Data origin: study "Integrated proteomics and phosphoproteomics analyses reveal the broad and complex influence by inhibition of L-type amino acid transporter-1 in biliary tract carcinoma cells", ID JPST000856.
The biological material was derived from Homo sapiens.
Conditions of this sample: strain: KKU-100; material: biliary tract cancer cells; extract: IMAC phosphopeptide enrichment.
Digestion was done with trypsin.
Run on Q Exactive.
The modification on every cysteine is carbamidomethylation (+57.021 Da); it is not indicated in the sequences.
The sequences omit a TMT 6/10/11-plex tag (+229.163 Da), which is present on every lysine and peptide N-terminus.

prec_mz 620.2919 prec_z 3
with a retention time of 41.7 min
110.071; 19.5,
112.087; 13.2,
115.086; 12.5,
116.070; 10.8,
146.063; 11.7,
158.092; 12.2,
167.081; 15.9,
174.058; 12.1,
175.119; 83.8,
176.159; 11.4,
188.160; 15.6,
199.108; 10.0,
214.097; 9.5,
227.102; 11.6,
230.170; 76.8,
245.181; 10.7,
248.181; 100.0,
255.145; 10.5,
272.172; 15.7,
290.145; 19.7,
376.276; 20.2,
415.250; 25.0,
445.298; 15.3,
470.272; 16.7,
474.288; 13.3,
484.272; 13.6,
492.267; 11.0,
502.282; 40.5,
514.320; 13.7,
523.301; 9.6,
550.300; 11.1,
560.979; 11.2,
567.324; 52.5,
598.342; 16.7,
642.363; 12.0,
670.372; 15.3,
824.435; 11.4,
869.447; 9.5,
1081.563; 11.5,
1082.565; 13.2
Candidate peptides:
- GQSPAGDGS[Phospho]PEPPTPR, fairly confident
PTMs: phosphorylation on S9; Monoisotopic mass: 1857.8461 Da; Explained intensity: 48%; Bond coverage: 7 of 15; Source protein: Nucleolar protein 6 (NOL6, Q9H6R4); Taxon: Homo sapiens; Precursor neutral mass: 1857.854 Da
Annotation:
* 112.087 = imm(R-NH3)
* 158.092 = y1-NH3
* 175.119 = y1
* 230.170 = tag ion
* 255.145 = y2-NH3
* 272.172 = y2
* 415.250 = b2
* 470.272 = y4
* 474.288 = a3
* 484.272 = b3-H2O
* 502.282 = b3
* 550.300 = y5-NH3
* 567.324 = y5
* 670.372 = b5